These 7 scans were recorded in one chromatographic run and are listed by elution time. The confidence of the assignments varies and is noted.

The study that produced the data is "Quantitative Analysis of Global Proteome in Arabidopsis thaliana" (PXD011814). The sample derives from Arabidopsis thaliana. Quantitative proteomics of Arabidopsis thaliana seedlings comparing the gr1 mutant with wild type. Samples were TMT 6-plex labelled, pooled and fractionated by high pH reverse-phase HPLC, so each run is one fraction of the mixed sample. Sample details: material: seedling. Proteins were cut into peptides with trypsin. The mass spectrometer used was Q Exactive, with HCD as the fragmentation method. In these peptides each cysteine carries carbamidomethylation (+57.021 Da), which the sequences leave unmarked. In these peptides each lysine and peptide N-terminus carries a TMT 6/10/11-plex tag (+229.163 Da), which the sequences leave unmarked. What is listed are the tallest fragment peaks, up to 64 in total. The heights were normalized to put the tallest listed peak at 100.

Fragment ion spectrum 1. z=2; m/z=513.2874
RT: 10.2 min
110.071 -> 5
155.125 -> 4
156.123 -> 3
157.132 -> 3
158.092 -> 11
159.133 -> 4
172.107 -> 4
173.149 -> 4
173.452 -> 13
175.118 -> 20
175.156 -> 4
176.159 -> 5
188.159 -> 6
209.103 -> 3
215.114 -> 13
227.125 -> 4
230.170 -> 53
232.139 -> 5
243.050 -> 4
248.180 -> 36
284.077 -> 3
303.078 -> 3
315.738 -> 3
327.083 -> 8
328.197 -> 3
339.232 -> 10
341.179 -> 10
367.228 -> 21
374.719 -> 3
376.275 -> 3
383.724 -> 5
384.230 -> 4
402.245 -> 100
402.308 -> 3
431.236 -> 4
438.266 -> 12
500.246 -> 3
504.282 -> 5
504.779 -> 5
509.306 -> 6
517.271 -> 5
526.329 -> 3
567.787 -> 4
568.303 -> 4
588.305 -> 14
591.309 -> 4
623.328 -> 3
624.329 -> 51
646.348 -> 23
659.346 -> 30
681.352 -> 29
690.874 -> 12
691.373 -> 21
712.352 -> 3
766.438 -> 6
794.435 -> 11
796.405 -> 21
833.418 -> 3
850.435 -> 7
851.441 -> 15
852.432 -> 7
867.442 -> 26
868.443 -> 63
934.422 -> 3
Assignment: HAADGLGR
Certainty: 99%
Ion assignments:
110.071 -> 5 (Imm-H)
155.125 -> 4 (?)
156.123 -> 3 (?)
157.132 -> 3 (?)
158.092 -> 11 (y1-NH3)
159.133 -> 4 (?)
172.107 -> 4 (?)
173.149 -> 4 (?)
173.452 -> 13 (?)
175.118 -> 20 (y1)
175.156 -> 4 (?)
176.159 -> 5 (?)
188.159 -> 6 (?)
209.103 -> 3 (?)
215.114 -> 13 (y2-NH3)
227.125 -> 4 (?)
230.170 -> 53 (whole tag)
232.139 -> 5 (y2)
243.050 -> 4 (?)
248.180 -> 36 (?)
284.077 -> 3 (?)
303.078 -> 3 (?)
315.738 -> 3 (?)
327.083 -> 8 (?)
328.197 -> 3 (y3-NH3)
339.232 -> 10 (a1)
341.179 -> 10 (b5²⁺)
367.228 -> 21 (b1)
374.719 -> 3 (?)
376.275 -> 3 (?)
383.724 -> 5 (?)
384.230 -> 4 (?)
402.245 -> 100 (y4)
402.308 -> 3 (?)
431.236 -> 4 (?)
438.266 -> 12 (b2)
500.246 -> 3 (y5-NH3)
504.282 -> 5 (p-H2O²⁺)
504.779 -> 5 (p-NH3²⁺)
509.306 -> 6 (b3)
517.271 -> 5 (y5)
526.329 -> 3 (?)
567.787 -> 4 (?)
568.303 -> 4 (?)
588.305 -> 14 (y6)
591.309 -> 4 (?)
623.328 -> 3 (?)
624.329 -> 51 (b4)
646.348 -> 23 (?)
659.346 -> 30 (y7)
681.352 -> 29 (b5)
690.874 -> 12 (?)
691.373 -> 21 (?)
712.352 -> 3 (?)
766.438 -> 6 (a6)
794.435 -> 11 (b6)
796.405 -> 21 (?)
833.418 -> 3 (?)
850.435 -> 7 (?)
851.441 -> 15 (?)
852.432 -> 7 (?)
867.442 -> 26 (?)
868.443 -> 63 (?)
934.422 -> 3 (?)

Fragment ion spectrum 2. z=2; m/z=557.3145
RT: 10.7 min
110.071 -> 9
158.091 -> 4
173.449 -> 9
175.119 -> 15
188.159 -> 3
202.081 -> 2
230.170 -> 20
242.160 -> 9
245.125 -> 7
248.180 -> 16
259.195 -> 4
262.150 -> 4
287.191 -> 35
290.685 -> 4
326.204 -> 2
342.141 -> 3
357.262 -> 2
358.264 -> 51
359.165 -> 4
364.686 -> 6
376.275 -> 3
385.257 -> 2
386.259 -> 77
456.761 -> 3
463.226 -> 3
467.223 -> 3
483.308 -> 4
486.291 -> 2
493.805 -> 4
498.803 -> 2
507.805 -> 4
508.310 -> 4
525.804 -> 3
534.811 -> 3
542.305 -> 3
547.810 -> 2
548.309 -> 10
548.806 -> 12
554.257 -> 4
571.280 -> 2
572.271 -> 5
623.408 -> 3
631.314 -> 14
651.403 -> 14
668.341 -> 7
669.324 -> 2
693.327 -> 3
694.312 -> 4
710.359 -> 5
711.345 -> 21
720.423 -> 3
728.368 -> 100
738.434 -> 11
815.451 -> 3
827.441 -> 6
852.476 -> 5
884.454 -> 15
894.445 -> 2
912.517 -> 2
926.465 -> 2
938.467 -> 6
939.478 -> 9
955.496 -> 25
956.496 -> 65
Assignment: GVPPASNSR
Certainty: 99%
Ion assignments:
110.071 -> 9 (?)
158.091 -> 4 (y1-NH3)
173.449 -> 9 (?)
175.119 -> 15 (y1)
188.159 -> 3 (?)
202.081 -> 2 (int. SN)
230.170 -> 20 (whole tag)
242.160 -> 9 (?)
245.125 -> 7 (y2-NH3)
248.180 -> 16 (?)
259.195 -> 4 (a1)
262.150 -> 4 (y2)
287.191 -> 35 (b1)
290.685 -> 4 (?)
326.204 -> 2 (?)
342.141 -> 3 (?)
357.262 -> 2 (?)
358.264 -> 51 (a2)
359.165 -> 4 (y3-NH3)
364.686 -> 6 (y7²⁺)
376.275 -> 3 (?)
385.257 -> 2 (?)
386.259 -> 77 (b2)
456.761 -> 3 (?)
463.226 -> 3 (y4)
467.223 -> 3 (int. PPASN)
483.308 -> 4 (b3)
486.291 -> 2 (?)
493.805 -> 4 (?)
498.803 -> 2 (?)
507.805 -> 4 (?)
508.310 -> 4 (?)
525.804 -> 3 (?)
534.811 -> 3 (?)
542.305 -> 3 (?)
547.810 -> 2 (?)
548.309 -> 10 (p-H2O²⁺)
548.806 -> 12 (p-NH3²⁺)
554.257 -> 4 (int. PPASNS)
571.280 -> 2 (?)
572.271 -> 5 (?)
623.408 -> 3 (a5)
631.314 -> 14 (y6)
651.403 -> 14 (b5)
668.341 -> 7 (?)
669.324 -> 2 (?)
693.327 -> 3 (?)
694.312 -> 4 (?)
710.359 -> 5 (y7-H2O)
711.345 -> 21 (y7-NH3)
720.423 -> 3 (b6-H2O)
728.368 -> 100 (y7)
738.434 -> 11 (b6)
815.451 -> 3 (?)
827.441 -> 6 (y8)
852.476 -> 5 (b7)
884.454 -> 15 (?)
894.445 -> 2 (?)
912.517 -> 2 (?)
926.465 -> 2 (?)
938.467 -> 6 (?)
939.478 -> 9 (?)
955.496 -> 25 (?)
956.496 -> 65 (?)

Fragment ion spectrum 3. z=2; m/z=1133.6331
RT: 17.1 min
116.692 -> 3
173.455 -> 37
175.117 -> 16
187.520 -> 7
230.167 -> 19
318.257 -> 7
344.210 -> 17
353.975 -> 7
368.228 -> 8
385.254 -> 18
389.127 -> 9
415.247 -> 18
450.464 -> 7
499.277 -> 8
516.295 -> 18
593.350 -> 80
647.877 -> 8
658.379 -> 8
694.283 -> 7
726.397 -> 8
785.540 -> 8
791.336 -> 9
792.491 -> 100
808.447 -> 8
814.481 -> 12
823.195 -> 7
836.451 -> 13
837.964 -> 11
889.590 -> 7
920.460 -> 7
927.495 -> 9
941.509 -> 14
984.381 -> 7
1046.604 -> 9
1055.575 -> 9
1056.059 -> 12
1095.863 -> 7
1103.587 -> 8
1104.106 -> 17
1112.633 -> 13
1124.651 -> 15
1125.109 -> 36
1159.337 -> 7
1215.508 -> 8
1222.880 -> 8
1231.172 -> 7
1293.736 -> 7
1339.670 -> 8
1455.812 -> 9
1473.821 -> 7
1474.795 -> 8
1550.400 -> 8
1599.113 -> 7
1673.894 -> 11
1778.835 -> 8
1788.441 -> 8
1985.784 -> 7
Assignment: NATLTNEKEVDAHPIR
Certainty: 65%
Close rivals: NATLTNEKEVDAHPLR [20%]
Ion assignments (best match):
116.692 -> 3 (?)
173.455 -> 37 (?)
175.117 -> 16 (y1)
187.520 -> 7 (?)
230.167 -> 19 (whole tag)
318.257 -> 7 (?)
344.210 -> 17 (b1)
353.975 -> 7 (?)
368.228 -> 8 (y3-NH3)
385.254 -> 18 (y3)
389.127 -> 9 (?)
415.247 -> 18 (b2)
450.464 -> 7 (?)
499.277 -> 8 (?)
516.295 -> 18 (b3)
593.350 -> 80 (y5)
647.877 -> 8 (?)
658.379 -> 8 (?)
694.283 -> 7 (?)
726.397 -> 8 (?)
785.540 -> 8 (?)
791.336 -> 9 (?)
792.491 -> 100 (?)
808.447 -> 8 (?)
814.481 -> 12 (?)
823.195 -> 7 (?)
836.451 -> 13 (?)
837.964 -> 11 (?)
889.590 -> 7 (?)
920.460 -> 7 (?)
927.495 -> 9 (?)
941.509 -> 14 (b13²⁺)
984.381 -> 7 (?)
1046.604 -> 9 (?)
1055.575 -> 9 (?)
1056.059 -> 12 (?)
1095.863 -> 7 (?)
1103.587 -> 8 (?)
1104.106 -> 17 (?)
1112.633 -> 13 (?)
1124.651 -> 15 (?)
1125.109 -> 36 (p-NH3²⁺)
1159.337 -> 7 (?)
1215.508 -> 8 (?)
1222.880 -> 8 (?)
1231.172 -> 7 (?)
1293.736 -> 7 (y9)
1339.670 -> 8 (?)
1455.812 -> 9 (?)
1473.821 -> 7 (?)
1474.795 -> 8 (?)
1550.400 -> 8 (?)
1599.113 -> 7 (?)
1673.894 -> 11 (b11)
1778.835 -> 8 (?)
1788.441 -> 8 (?)
1985.784 -> 7 (?)

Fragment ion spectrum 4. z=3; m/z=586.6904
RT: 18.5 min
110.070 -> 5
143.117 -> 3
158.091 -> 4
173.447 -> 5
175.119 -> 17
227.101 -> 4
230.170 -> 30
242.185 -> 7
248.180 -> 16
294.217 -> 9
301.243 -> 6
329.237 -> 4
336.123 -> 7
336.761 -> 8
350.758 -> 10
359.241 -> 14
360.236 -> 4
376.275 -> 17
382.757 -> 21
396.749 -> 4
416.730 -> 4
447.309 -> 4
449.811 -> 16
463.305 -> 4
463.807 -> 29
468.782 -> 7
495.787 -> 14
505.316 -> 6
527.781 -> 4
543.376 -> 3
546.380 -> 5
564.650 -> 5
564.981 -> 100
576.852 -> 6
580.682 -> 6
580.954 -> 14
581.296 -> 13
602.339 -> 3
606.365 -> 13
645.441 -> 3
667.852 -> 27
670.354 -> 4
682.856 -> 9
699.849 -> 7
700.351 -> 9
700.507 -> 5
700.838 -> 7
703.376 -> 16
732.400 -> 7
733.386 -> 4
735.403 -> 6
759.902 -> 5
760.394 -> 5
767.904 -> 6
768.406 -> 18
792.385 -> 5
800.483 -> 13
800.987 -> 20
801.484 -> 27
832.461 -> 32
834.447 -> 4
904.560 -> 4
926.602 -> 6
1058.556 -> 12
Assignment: KLPEPETEK
Certainty: 99%
Ion assignments:
110.070 -> 5 (?)
143.117 -> 3 (?)
158.091 -> 4 (?)
173.447 -> 5 (?)
175.119 -> 17 (?)
227.101 -> 4 (?)
230.170 -> 30 (whole tag)
242.185 -> 7 (?)
248.180 -> 16 (?)
294.217 -> 9 (b1²⁺)
301.243 -> 6 (?)
329.237 -> 4 (?)
336.123 -> 7 (?)
336.761 -> 8 (?)
350.758 -> 10 (b2²⁺)
359.241 -> 14 (?)
360.236 -> 4 (?)
376.275 -> 17 (y1)
382.757 -> 21 (?)
396.749 -> 4 (?)
416.730 -> 4 (y5²⁺)
447.309 -> 4 (?)
449.811 -> 16 (?)
463.305 -> 4 (?)
463.807 -> 29 (b4²⁺)
468.782 -> 7 (?)
495.787 -> 14 (?)
505.316 -> 6 (y2)
527.781 -> 4 (?)
543.376 -> 3 (?)
546.380 -> 5 (?)
564.650 -> 5 (?)
564.981 -> 100 (?)
576.852 -> 6 (b6²⁺)
580.682 -> 6 (p-H2O³⁺)
580.954 -> 14 (?)
581.296 -> 13 (?)
602.339 -> 3 (?)
606.365 -> 13 (y3)
645.441 -> 3 (?)
667.852 -> 27 (?)
670.354 -> 4 (?)
682.856 -> 9 (?)
699.849 -> 7 (?)
700.351 -> 9 (?)
700.507 -> 5 (b2)
700.838 -> 7 (?)
703.376 -> 16 (?)
732.400 -> 7 (?)
733.386 -> 4 (?)
735.403 -> 6 (y4)
759.902 -> 5 (?)
760.394 -> 5 (?)
767.904 -> 6 (?)
768.406 -> 18 (?)
792.385 -> 5 (?)
800.483 -> 13 (?)
800.987 -> 20 (?)
801.484 -> 27 (?)
832.461 -> 32 (y5)
834.447 -> 4 (?)
904.560 -> 4 (?)
926.602 -> 6 (b4)
1058.556 -> 12 (y7)

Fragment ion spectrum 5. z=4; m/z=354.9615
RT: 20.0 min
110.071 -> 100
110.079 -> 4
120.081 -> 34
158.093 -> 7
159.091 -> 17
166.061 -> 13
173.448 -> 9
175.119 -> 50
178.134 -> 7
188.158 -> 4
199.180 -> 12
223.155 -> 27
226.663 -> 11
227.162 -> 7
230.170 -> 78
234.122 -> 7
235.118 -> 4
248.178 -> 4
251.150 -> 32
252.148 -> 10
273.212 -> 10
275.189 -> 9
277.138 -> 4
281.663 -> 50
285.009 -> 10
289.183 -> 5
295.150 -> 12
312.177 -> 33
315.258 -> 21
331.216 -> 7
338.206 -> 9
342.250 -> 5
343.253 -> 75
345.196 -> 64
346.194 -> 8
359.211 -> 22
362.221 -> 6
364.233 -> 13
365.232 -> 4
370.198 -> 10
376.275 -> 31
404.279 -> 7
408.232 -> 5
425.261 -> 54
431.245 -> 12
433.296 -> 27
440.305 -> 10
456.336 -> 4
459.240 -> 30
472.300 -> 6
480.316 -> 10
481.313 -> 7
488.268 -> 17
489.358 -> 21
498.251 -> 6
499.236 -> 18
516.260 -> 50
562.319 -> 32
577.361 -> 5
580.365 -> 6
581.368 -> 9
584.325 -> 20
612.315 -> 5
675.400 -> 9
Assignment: DNGLLLHIHR
Certainty: 99%
Ion assignments:
110.071 -> 100 (Imm-H)
110.079 -> 4 (?)
120.081 -> 34 (?)
158.093 -> 7 (y1-NH3)
159.091 -> 17 (?)
166.061 -> 13 (?)
173.448 -> 9 (?)
175.119 -> 50 (y1)
178.134 -> 7 (?)
188.158 -> 4 (?)
199.180 -> 12 (?)
223.155 -> 27 (int. LH-CO)
226.663 -> 11 (?)
227.162 -> 7 (?)
230.170 -> 78 (whole tag)
234.122 -> 7 (?)
235.118 -> 4 (?)
248.178 -> 4 (?)
251.150 -> 32 (int. LH)
252.148 -> 10 (?)
273.212 -> 10 (?)
275.189 -> 9 (?)
277.138 -> 4 (?)
281.663 -> 50 (y4²⁺)
285.009 -> 10 (?)
289.183 -> 5 (?)
295.150 -> 12 (y2-NH3)
312.177 -> 33 (y2)
315.258 -> 21 (?)
331.216 -> 7 (?)
338.206 -> 9 (y5²⁺)
342.250 -> 5 (?)
343.253 -> 75 (?)
345.196 -> 64 (b1)
346.194 -> 8 (?)
359.211 -> 22 (?)
362.221 -> 6 (?)
364.233 -> 13 (int. LLH)
365.232 -> 4 (?)
370.198 -> 10 (?)
376.275 -> 31 (?)
404.279 -> 7 (?)
408.232 -> 5 (y3-NH3)
425.261 -> 54 (y3)
431.245 -> 12 (a2)
433.296 -> 27 (?)
440.305 -> 10 (?)
456.336 -> 4 (?)
459.240 -> 30 (b2)
472.300 -> 6 (?)
480.316 -> 10 (?)
481.313 -> 7 (?)
488.268 -> 17 (a3)
489.358 -> 21 (?)
498.251 -> 6 (b3-H2O)
499.236 -> 18 (b3-NH3)
516.260 -> 50 (b3)
562.319 -> 32 (y4)
577.361 -> 5 (?)
580.365 -> 6 (?)
581.368 -> 9 (?)
584.325 -> 20 (?)
612.315 -> 5 (b4-NH3)
675.400 -> 9 (y5)

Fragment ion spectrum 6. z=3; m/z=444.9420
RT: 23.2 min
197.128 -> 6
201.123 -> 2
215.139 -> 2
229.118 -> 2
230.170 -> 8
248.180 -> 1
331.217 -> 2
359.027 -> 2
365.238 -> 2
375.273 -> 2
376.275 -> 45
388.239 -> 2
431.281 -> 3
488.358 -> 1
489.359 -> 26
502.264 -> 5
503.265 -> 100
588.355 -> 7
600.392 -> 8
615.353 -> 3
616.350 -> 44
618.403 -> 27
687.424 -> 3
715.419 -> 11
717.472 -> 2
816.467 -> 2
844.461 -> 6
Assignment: TGDIVEIK
Certainty: 99%
Ion assignments:
197.128 -> 6 (?)
201.123 -> 2 (int. DI-CO)
215.139 -> 2 (?)
229.118 -> 2 (int. DI)
230.170 -> 8 (whole tag)
248.180 -> 1 (?)
331.217 -> 2 (b1)
359.027 -> 2 (?)
365.238 -> 2 (?)
375.273 -> 2 (?)
376.275 -> 45 (y1)
388.239 -> 2 (b2)
431.281 -> 3 (?)
488.358 -> 1 (?)
489.359 -> 26 (y2)
502.264 -> 5 (?)
503.265 -> 100 (b3)
588.355 -> 7 (a4)
600.392 -> 8 (y3-H2O)
615.353 -> 3 (?)
616.350 -> 44 (b4)
618.403 -> 27 (y3)
687.424 -> 3 (a5)
715.419 -> 11 (b5)
717.472 -> 2 (y4)
816.467 -> 2 (a6)
844.461 -> 6 (b6)

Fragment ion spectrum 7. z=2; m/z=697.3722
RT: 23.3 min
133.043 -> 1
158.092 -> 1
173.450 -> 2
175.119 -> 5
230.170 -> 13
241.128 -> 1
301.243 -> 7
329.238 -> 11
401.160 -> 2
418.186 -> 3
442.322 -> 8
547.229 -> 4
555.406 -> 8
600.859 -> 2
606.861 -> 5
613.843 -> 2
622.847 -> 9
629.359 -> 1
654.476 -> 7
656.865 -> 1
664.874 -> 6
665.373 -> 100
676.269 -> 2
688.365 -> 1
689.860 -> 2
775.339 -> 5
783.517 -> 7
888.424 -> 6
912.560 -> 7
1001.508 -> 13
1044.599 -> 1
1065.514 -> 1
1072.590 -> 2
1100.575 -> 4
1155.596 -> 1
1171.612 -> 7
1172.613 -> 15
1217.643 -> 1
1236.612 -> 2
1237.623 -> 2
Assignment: VLIVEECM(ox)R
Certainty: 99%
Ion assignments:
133.043 -> 1 (Imm-C(cam))
158.092 -> 1 (y1-NH3)
173.450 -> 2 (?)
175.119 -> 5 (y1)
230.170 -> 13 (whole tag)
241.128 -> 1 (?)
301.243 -> 7 (a1)
329.238 -> 11 (b1)
401.160 -> 2 (?)
418.186 -> 3 (y3-CH4SO)
442.322 -> 8 (b2)
547.229 -> 4 (y4-CH4SO)
555.406 -> 8 (b3)
600.859 -> 2 (?)
606.861 -> 5 (?)
613.843 -> 2 (?)
622.847 -> 9 (?)
629.359 -> 1 (?)
654.476 -> 7 (b4)
656.865 -> 1 (?)
664.874 -> 6 (?)
665.373 -> 100 (p-CH4SO²⁺)
676.269 -> 2 (y5-CH4SO)
688.365 -> 1 (p-H2O²⁺)
689.860 -> 2 (?)
775.339 -> 5 (y6-CH4SO)
783.517 -> 7 (b5)
888.424 -> 6 (y7-CH4SO)
912.560 -> 7 (b6)
1001.508 -> 13 (y8-CH4SO)
1044.599 -> 1 (a7)
1065.514 -> 1 (y8)
1072.590 -> 2 (b7)
1100.575 -> 4 (?)
1155.596 -> 1 (?)
1171.612 -> 7 (?)
1172.613 -> 15 (?)
1217.643 -> 1 (?)
1236.612 -> 2 (?)
1237.623 -> 2 (?)